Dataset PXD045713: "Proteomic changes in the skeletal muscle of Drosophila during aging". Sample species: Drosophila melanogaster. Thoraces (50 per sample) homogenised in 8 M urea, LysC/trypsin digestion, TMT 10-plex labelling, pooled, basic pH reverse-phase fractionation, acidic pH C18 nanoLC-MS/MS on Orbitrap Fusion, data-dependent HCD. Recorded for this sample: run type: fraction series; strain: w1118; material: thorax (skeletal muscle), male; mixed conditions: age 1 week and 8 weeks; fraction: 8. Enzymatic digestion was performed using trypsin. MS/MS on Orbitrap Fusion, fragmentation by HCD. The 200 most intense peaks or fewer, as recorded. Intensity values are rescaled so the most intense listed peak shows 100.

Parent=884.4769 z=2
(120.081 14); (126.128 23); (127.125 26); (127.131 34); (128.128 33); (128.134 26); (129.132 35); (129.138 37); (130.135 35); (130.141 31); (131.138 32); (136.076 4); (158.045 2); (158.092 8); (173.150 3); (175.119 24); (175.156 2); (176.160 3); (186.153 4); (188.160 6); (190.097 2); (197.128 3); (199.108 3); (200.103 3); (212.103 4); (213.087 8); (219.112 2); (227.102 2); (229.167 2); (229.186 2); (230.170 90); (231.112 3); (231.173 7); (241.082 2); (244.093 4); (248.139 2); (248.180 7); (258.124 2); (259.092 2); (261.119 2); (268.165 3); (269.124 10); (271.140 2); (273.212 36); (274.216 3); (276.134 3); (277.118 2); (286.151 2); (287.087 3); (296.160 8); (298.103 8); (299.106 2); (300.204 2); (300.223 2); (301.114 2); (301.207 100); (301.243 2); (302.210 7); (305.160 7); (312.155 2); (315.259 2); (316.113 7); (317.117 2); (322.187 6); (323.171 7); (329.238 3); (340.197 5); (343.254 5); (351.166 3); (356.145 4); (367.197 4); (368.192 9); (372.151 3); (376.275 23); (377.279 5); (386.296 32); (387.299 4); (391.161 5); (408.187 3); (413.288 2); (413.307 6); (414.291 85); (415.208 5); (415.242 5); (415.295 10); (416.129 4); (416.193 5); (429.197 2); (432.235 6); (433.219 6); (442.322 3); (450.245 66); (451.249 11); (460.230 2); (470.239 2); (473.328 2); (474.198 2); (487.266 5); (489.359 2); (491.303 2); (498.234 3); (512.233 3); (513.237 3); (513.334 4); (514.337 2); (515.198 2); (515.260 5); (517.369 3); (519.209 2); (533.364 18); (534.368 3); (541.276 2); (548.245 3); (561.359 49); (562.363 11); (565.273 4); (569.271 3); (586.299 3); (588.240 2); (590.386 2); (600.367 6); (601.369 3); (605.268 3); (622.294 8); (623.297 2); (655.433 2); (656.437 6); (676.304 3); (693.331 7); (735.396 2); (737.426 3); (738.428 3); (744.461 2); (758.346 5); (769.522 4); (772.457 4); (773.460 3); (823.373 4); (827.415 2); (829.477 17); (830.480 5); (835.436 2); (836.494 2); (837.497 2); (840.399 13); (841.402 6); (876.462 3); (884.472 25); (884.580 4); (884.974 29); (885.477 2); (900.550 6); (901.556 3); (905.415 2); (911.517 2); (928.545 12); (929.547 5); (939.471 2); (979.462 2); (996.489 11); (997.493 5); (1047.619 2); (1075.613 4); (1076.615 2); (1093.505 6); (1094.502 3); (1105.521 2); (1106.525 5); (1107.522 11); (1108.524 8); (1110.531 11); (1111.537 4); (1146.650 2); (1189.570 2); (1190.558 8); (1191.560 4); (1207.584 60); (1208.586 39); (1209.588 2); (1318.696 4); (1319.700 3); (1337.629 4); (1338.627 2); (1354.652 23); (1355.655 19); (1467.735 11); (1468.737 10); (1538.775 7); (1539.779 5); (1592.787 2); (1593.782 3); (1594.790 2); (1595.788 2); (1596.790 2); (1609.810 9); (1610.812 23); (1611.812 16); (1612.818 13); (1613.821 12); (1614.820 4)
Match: [TMT6plex]-AIFPNGVFAGDQFR (prob. 99%)
Chemical formula: C80[13C]4H123N20[15N]O21 | Share of listed intensity explained: 77% | Residues whose order the peaks leave open: none
Matched peaks: Imm-F = 120.081 | reporter = 126.128 | reporter = 127.125 | reporter = 127.131 | reporter = 128.128 | reporter = 128.134 | reporter = 129.132 | reporter = 129.138 | reporter = 130.135 | reporter = 130.141 | reporter = 131.138 | y1-NH3 = 158.092 | y1 = 175.119 | internal PN = 212.103 | internal FA = 219.112 | intact tag = 230.170 | intact tag isotope = 231.173 | internal DQ = 244.093 | internal QF-CO = 248.139 | internal PNG = 269.124 | internal NGV = 271.140 | a1 = 273.212 | a1 isotope = 274.216 | internal QF = 276.134 | internal GDQ = 301.114 | b1 = 301.207 | b1 isotope = 302.210 | y2-NH3 = 305.160 | y2 = 322.187 | internal PNGV = 368.192 | internal AGDQ = 372.151 | a2 = 386.296 | a2 isotope = 387.299 | internal DQF = 391.161 | b2 = 414.291 | b2 isotope = 415.295 | internal FPNG = 416.193 | y3-H2O = 432.235 | y3-NH3 = 433.219 | y3 = 450.245 | y3 isotope = 451.249 | y8^2+ = 470.239 | internal PNGVF = 515.260 | a3 = 533.364 | a3 isotope = 534.368 | y4-NH3 = 548.245 | b3 = 561.359 | b3 isotope = 562.363 | y4 = 565.273 | internal PNGVFA = 586.299 | y5-NH3 = 605.268 | y5 = 622.294 | y5 isotope = 623.297 | y6-NH3 = 676.304 | y6 = 693.331 | a5 = 744.461 | b5 = 772.457 | b5 isotope = 773.460 | y7-NH3 = 823.373 | b6 = 829.477 | b6 isotope = 830.480 | y7 = 840.399 | y7 isotope = 841.402 | p^2+ = 884.472 | p^2+ isotope = 884.974 | p^2+ 2nd isotope = 885.477 | a7 = 900.550 | a7 isotope = 901.556 | b7-NH3 = 911.517 | b7 = 928.545 | b7 isotope = 929.547 | y8 = 939.471 | y9-NH3 = 979.462 | y9 = 996.489 | y9 isotope = 997.493 | a8 = 1047.619 | b8 = 1075.613 | b8 isotope = 1076.615 | y10-NH3 = 1093.505 | y10-NH3 isotope = 1094.502 | y10 = 1110.531 | y10 isotope = 1111.537 | b9 = 1146.650 | y11-H2O = 1189.570 | y11-NH3 = 1190.558 | y11-NH3 isotope = 1191.560 | y11 = 1207.584 | y11 isotope = 1208.586 | y11 2nd isotope = 1209.588 | b11 = 1318.696 | b11 isotope = 1319.700 | y12-NH3 = 1337.629 | y12-NH3 isotope = 1338.627 | y12 = 1354.652 | y12 isotope = 1355.655 | y13 = 1467.735 | y13 isotope = 1468.737